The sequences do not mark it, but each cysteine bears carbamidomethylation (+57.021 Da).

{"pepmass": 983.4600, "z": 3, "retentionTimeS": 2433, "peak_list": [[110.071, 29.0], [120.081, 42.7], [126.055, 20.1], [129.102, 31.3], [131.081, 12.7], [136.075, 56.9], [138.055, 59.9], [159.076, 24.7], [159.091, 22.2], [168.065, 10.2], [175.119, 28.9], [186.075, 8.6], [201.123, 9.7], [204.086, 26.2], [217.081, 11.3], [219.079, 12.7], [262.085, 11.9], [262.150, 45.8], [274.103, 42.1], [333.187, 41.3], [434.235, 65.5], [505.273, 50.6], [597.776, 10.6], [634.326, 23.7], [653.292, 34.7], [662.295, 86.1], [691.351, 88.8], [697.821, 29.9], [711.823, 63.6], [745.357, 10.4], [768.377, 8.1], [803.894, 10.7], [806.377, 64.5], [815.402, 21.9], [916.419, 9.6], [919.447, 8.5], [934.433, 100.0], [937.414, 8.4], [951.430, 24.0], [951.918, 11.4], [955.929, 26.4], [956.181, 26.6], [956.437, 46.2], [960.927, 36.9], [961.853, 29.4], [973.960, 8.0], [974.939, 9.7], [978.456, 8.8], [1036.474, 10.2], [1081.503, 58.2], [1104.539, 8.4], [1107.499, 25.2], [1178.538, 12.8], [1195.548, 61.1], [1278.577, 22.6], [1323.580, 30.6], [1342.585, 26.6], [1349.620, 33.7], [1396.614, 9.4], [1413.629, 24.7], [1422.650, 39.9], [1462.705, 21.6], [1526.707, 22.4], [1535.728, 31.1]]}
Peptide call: SADIKHYYESEVLAM(+15.99)NFQDWATASR (99%)
Elemental formula: C130H190N34O43S; Calculated mass: 2947.3447 Da; Precursor error: +4.6 ppm; Intensity explained: 75%; Bonds covered: 20 of 24; Protein match: Corticosteroid-binding globulin (SERPINA6, P08185); Residues: 144-168; Protein's organism: Homo sapiens; Measured neutral mass: 2947.358 Da
Ion assignments:
| m/z | ion |
|---|---|
| 110.07 | immonium H |
| 120.08 | immonium F |
| 131.08 | a2 |
| 136.08 | immonium Y |
| 159.08 | b2 |
| 159.09 | immonium W |
| 175.12 | y1 |
| 217.08 | int(ES) |
| 219.08 | int(AM(+15.99)) |
| 262.09 | int(M(+15.99)N) |
| 262.15 | y2 |
| 274.10 | b3 |
| 333.19 | y3 |
| 434.24 | y4 |
| 505.27 | y5 |
| 597.78 | b10++ |
| 634.33 | b6-H2O |
| 653.29 | b11-H2O++ |
| 662.30 | b11++ |
| 691.35 | y6 |
| 711.82 | b12++ |
| 768.38 | b13++ |
| 803.89 | b14++ |
| 806.38 | y7 |
| 815.40 | b7 |
| 916.42 | y8-H2O |
| 934.43 | y8 |
| 978.46 | b8 |
| 1081.50 | y9 |
| 1107.50 | b9 |
| 1195.55 | y10 |
| 1278.58 | y11-CH4SO |
| 1323.58 | b11 |
| 1342.59 | y11 |
| 1349.62 | y12-CH4SO |
| 1413.63 | y12 |
| 1422.65 | b12 |
| 1462.71 | y13-CH4SO |
| 1526.71 | y13 |
| 1535.73 | b13 |

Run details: The sample was sourced from Homo sapiens. MS/MS fragmentation: HCD.